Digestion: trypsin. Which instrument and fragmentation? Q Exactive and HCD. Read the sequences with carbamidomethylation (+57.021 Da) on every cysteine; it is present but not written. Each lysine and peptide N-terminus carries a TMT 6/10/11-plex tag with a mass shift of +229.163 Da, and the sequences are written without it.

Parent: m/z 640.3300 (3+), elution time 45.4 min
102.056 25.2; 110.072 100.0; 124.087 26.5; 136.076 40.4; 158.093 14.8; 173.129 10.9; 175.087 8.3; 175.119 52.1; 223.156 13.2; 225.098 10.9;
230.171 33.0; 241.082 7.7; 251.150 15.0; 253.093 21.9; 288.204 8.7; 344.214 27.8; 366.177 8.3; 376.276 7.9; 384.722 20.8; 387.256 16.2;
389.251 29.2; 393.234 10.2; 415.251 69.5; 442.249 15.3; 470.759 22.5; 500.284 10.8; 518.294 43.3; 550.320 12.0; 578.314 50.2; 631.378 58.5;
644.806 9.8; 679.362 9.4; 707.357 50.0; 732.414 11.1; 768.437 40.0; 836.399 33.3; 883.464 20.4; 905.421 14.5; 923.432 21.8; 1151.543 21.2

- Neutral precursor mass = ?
  With 1.00728 as the proton mass, (m/z − 1.00728) × 3 = 1917.968 Da.

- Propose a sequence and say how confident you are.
  NAYEESLDHLETLR
Probability correct: 99%

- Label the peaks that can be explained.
  m/z 102.06: E immonium
m/z 110.07: H immonium
m/z 136.08: Y immonium
m/z 158.09: y1-NH3
m/z 175.12: y1
m/z 223.16: HL-CO internal
m/z 225.10: DH-CO internal
m/z 230.17: tag ion
m/z 251.15: HL internal
m/z 253.09: DH internal
m/z 288.20: y2
m/z 344.21: b1
m/z 366.18: LDH internal
m/z 384.72: y6^2+
m/z 387.26: a2
m/z 389.25: y3
m/z 415.25: b2
m/z 500.28: y4-H2O
m/z 518.29: y4
m/z 550.32: a3
m/z 578.31: b3
m/z 631.38: y5
m/z 644.81: b9^2+
m/z 679.36: a4
m/z 707.36: b4
m/z 768.44: y6
m/z 836.40: b5
m/z 883.46: y7
m/z 905.42: b6-H2O
m/z 923.43: b6
m/z 1151.54: b8

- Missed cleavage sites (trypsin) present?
  No missed sites.